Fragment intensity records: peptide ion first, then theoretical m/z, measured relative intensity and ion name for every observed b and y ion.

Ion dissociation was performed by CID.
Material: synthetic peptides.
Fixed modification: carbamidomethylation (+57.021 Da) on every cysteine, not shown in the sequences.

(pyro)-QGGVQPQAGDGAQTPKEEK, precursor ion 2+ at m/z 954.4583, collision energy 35
mz:325.151 int:9 = b4
mz:405.198 int:3 = y3
mz:453.209 int:10 = b5
mz:533.293 int:2 = y4
mz:550.262 int:1 = b6
mz:580.283 int:2 = y11++
mz:615.802 int:1 = y12++
mz:630.346 int:46 = y5
mz:678.321 int:3 = b7
mz:679.831 int:1 = y13++
mz:728.357 int:100 = y14++
mz:731.393 int:21 = y6
mz:749.358 int:17 = b8
mz:792.387 int:3 = y15++
mz:806.379 int:1 = b9
mz:841.921 int:4 = y16++
mz:859.452 int:6 = y7
mz:870.432 int:4 = y17++
mz:921.406 int:2 = b10
mz:930.489 int:4 = y8
mz:978.428 int:2 = b11
mz:987.511 int:72 = y9
mz:1049.465 int:2 = b12
mz:1102.537 int:9 = y10
mz:1159.559 int:41 = y11
mz:1230.596 int:30 = y12
mz:1278.571 int:8 = b14
mz:1358.655 int:2 = y13
mz:1455.707 int:60 = y14
mz:1632.761 int:7 = b17
mz:1761.804 int:4 = b18

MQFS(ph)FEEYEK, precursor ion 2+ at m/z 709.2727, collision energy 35
mz:260.106 int:46 = b2
mz:276.155 int:8 = y2
mz:349.156 int:1 = y5++
mz:407.175 int:23 = b3
mz:422.690 int:3 = y6++
mz:439.219 int:34 = y3
mz:506.189 int:4 = y7++
mz:568.261 int:34 = y4
mz:574.173 int:8 = b4
mz:579.723 int:8 = y8++
mz:643.753 int:30 = y9++
mz:697.304 int:40 = y5
mz:721.242 int:3 = b5
mz:844.372 int:24 = y6
mz:850.284 int:14 = b6
mz:979.327 int:6 = b7
mz:1011.371 int:40 = y7
mz:1142.390 int:2 = b8
mz:1158.439 int:100 = y8
mz:1271.433 int:6 = b9

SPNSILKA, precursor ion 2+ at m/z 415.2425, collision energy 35
mz:185.092 int:30 = b2
mz:218.150 int:43 = y2
mz:299.135 int:4 = b3
mz:323.200 int:15 = y6++
mz:331.234 int:37 = y3
mz:370.719 int:53 = b7++
mz:371.727 int:100 = y7++
mz:386.167 int:14 = b4
mz:444.318 int:21 = y4
mz:499.251 int:25 = b5
mz:531.350 int:41 = y5
mz:612.335 int:84 = b6
mz:645.393 int:63 = y6
mz:740.430 int:13 = b7
mz:742.446 int:4 = y7

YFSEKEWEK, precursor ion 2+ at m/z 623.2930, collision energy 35
mz:276.155 int:2 = y2
mz:311.139 int:13 = b2
mz:398.171 int:5 = b3
mz:462.235 int:14 = y3
mz:468.227 int:40 = y7++
mz:527.214 int:4 = b4
mz:541.761 int:38 = y8++
mz:550.240 int:3 = b8++
mz:591.277 int:27 = y4
mz:655.309 int:3 = b5
mz:719.372 int:21 = y5
mz:784.351 int:11 = b6
mz:848.415 int:13 = y6
mz:935.447 int:100 = y7
mz:970.430 int:7 = b7
mz:1082.515 int:7 = y8
mz:1099.473 int:18 = b8

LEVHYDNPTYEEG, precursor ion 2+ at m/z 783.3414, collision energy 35
mz:243.134 int:1 = b2
mz:334.124 int:5 = y3
mz:479.261 int:3 = b4
mz:497.188 int:6 = y4
mz:535.251 int:2 = b9++
mz:598.235 int:2 = y5
mz:616.783 int:7 = b10++
mz:642.325 int:4 = b5
mz:681.304 int:42 = b11++
mz:695.288 int:31 = y6
mz:745.825 int:100 = b12++
mz:757.352 int:10 = b6
mz:809.331 int:6 = y7
mz:871.394 int:33 = b7
mz:968.447 int:3 = b8
mz:1069.495 int:21 = b9
mz:1087.422 int:2 = y9
mz:1232.558 int:42 = b10
mz:1361.601 int:18 = b11

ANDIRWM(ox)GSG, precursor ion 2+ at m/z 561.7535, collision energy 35
mz:186.087 int:8 = b2
mz:220.093 int:11 = y3
mz:301.114 int:26 = b3
mz:355.158 int:1 = y6++
mz:367.128 int:7 = y4
mz:378.693 int:1 = b6++
mz:411.700 int:3 = y7++
mz:414.198 int:16 = b4
mz:452.211 int:15 = b7++
mz:469.213 int:9 = y8++
mz:480.721 int:12 = b8++
mz:524.237 int:95 = b9++
mz:526.235 int:22 = y9++
mz:553.208 int:100 = y5
mz:570.299 int:25 = b5
mz:709.309 int:61 = y6
mz:756.379 int:20 = b6
mz:822.393 int:27 = y7
mz:903.414 int:58 = b7
mz:937.420 int:45 = y8
mz:960.436 int:13 = b8

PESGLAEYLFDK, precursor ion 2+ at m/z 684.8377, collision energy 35
mz:227.103 int:17 = b2
mz:262.140 int:5 = y2
mz:314.135 int:9 = b3
mz:371.156 int:3 = b4
mz:409.208 int:16 = y3
mz:443.221 int:1 = y7++
mz:484.240 int:11 = b5
mz:499.763 int:1 = y8++
mz:522.292 int:12 = y4
mz:528.274 int:1 = y9++
mz:555.277 int:8 = b6
mz:571.790 int:5 = y10++
mz:636.311 int:4 = y11++
mz:814.398 int:30 = y6
mz:847.383 int:7 = b8
mz:885.435 int:65 = y7
mz:960.467 int:8 = b9
mz:998.519 int:11 = y8
mz:1055.541 int:21 = y9
mz:1107.536 int:5 = b10
mz:1142.573 int:100 = y10
mz:1222.563 int:11 = b11
mz:1271.615 int:13 = y11

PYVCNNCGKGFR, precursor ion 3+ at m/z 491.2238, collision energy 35
mz:261.123 int:14 = b2
mz:360.192 int:4 = b3
mz:362.682 int:1 = y6++
mz:379.209 int:6 = y3
mz:419.703 int:2 = y7++
mz:476.725 int:5 = y8++
mz:520.222 int:1 = b4
mz:556.740 int:34 = y9++
mz:564.325 int:3 = y5
mz:606.274 int:100 = y10++
mz:687.806 int:29 = y11++
mz:952.442 int:2 = y8

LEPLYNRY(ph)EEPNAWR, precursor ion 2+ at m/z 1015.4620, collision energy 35
mz:361.198 int:1 = y2
mz:432.235 int:1 = y3
mz:643.331 int:28 = y5
mz:707.799 int:2 = y10++
mz:772.374 int:10 = y6
mz:789.330 int:9 = y11++
mz:845.872 int:15 = y12++
mz:886.478 int:6 = b7
mz:894.399 int:100 = y13++
mz:901.416 int:3 = y7
mz:1129.508 int:1 = b8
mz:1144.446 int:2 = y8
mz:1258.550 int:9 = b9
mz:1387.593 int:22 = b10
mz:1598.689 int:2 = b12
mz:1669.726 int:2 = b13
mz:1855.805 int:3 = b14

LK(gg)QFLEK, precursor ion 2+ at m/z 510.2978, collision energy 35
mz:147.113 int:17 = y1
mz:268.658 int:2 = y4++
mz:276.155 int:17 = y2
mz:316.182 int:4 = b4++
mz:356.229 int:26 = b2
mz:372.724 int:4 = b5++
mz:389.239 int:24 = y3
mz:437.245 int:5 = b6++
mz:453.756 int:86 = y6++
mz:484.288 int:31 = b3
mz:536.308 int:31 = y4
mz:631.356 int:16 = b4
mz:664.366 int:100 = y5
mz:744.440 int:31 = b5
mz:873.483 int:51 = b6
mz:906.504 int:12 = y6

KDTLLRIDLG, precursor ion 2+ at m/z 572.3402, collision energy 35
mz:189.123 int:6 = y2
mz:244.129 int:14 = b2
mz:286.176 int:3 = b5++
mz:287.171 int:2 = y5++
mz:304.150 int:2 = y3
mz:345.177 int:15 = b3
mz:364.227 int:3 = b6++
mz:400.255 int:2 = y7++
mz:417.234 int:7 = y4
mz:420.769 int:6 = b7++
mz:450.779 int:5 = y8++
mz:458.261 int:7 = b4
mz:478.282 int:100 = b8++
mz:508.293 int:9 = y9++
mz:534.824 int:46 = b9++
mz:686.420 int:34 = y6
mz:727.446 int:13 = b6
mz:799.504 int:15 = y7
mz:840.530 int:8 = b7
mz:900.551 int:50 = y8
mz:955.557 int:11 = b8
mz:1015.578 int:70 = y9

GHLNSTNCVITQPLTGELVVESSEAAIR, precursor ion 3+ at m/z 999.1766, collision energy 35
mz:288.203 int:4 = y2
mz:359.240 int:9 = y3
mz:362.672 int:2 = b7++
mz:430.277 int:13 = y4
mz:481.251 int:2 = y9++
mz:509.247 int:2 = b5
mz:530.785 int:3 = y10++
mz:548.764 int:2 = b10++
mz:559.320 int:25 = y5
mz:587.327 int:3 = y11++
mz:599.288 int:5 = b11++
mz:610.294 int:4 = b6
mz:646.352 int:37 = y6
mz:651.849 int:2 = y12++
mz:663.317 int:6 = b12++
mz:680.359 int:3 = y13++
mz:711.843 int:5 = b13++
mz:724.337 int:4 = b7
mz:730.883 int:2 = y14++
mz:733.384 int:56 = y7
mz:768.385 int:9 = b14++
mz:787.425 int:5 = y15++
mz:818.909 int:11 = b15++
mz:835.952 int:46 = y16++
mz:847.420 int:5 = b16++
mz:862.427 int:68 = y8
mz:884.368 int:10 = b8
mz:899.981 int:8 = y17++
mz:911.941 int:18 = b17++
mz:950.505 int:24 = y18++
mz:961.495 int:100 = y9
mz:968.483 int:43 = b18++
mz:983.436 int:14 = b9
mz:1007.047 int:3 = y19++
mz:1018.018 int:17 = b19++
mz:1056.581 int:4 = y20++
mz:1060.563 int:51 = y10
mz:1067.552 int:32 = b20++
mz:1096.520 int:30 = b10
mz:1132.073 int:64 = b21++
mz:1136.596 int:9 = y21++
mz:1173.647 int:19 = y11
mz:1175.589 int:40 = b22++
mz:1193.618 int:5 = y22++
mz:1197.568 int:19 = b11
mz:1219.105 int:22 = b23++
mz:1244.142 int:7 = y23++
mz:1283.626 int:33 = b24++
mz:1287.658 int:3 = y24++
mz:1302.690 int:8 = y12
mz:1319.145 int:18 = b25++
mz:1325.627 int:42 = b12
mz:1344.679 int:7 = y25++
mz:1354.663 int:36 = b26++
mz:1359.711 int:26 = y13
mz:1401.221 int:5 = y26++
mz:1411.205 int:63 = b27++
mz:1460.759 int:7 = y14
mz:1535.763 int:4 = b14
mz:1573.843 int:2 = y15
mz:1636.811 int:3 = b15
mz:1670.896 int:19 = y16
mz:1822.875 int:1 = b17
mz:1900.002 int:1 = y18

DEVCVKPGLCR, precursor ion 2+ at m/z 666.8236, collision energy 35
mz:245.077 int:10 = b2
mz:301.658 int:2 = y5++
mz:335.150 int:2 = y2
mz:344.145 int:8 = b3
mz:414.700 int:1 = b7++
mz:443.210 int:2 = b8++
mz:448.234 int:2 = y3
mz:495.255 int:22 = y8++
mz:499.752 int:2 = b9++
mz:504.176 int:13 = b4
mz:505.255 int:6 = y4
mz:544.789 int:51 = y9++
mz:602.308 int:100 = y5
mz:603.244 int:27 = b5
mz:609.310 int:28 = y10++
mz:730.403 int:37 = y6
mz:731.339 int:12 = b6
mz:828.392 int:1 = b7
mz:829.471 int:18 = y7
mz:989.502 int:19 = y8
mz:998.498 int:1 = b9
mz:1088.570 int:1 = y9
mz:1158.528 int:1 = b10

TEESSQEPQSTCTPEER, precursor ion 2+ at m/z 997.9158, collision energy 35
mz:304.162 int:2 = y2
mz:360.140 int:1 = b3
mz:530.257 int:27 = y4
mz:631.305 int:12 = y5
mz:662.263 int:3 = b6
mz:774.833 int:2 = y13++
mz:791.305 int:39 = b7
mz:818.349 int:6 = y14++
mz:882.871 int:3 = y15++
mz:892.383 int:12 = y7
mz:979.415 int:29 = y8
mz:1016.417 int:4 = b9
mz:1103.449 int:5 = b10
mz:1107.474 int:2 = y9
mz:1204.496 int:100 = b11
mz:1333.569 int:18 = y11
mz:1364.527 int:6 = b12
mz:1461.627 int:3 = y12
mz:1465.575 int:17 = b13
mz:1548.659 int:3 = y13
mz:1635.692 int:2 = y14
mz:1820.713 int:3 = b16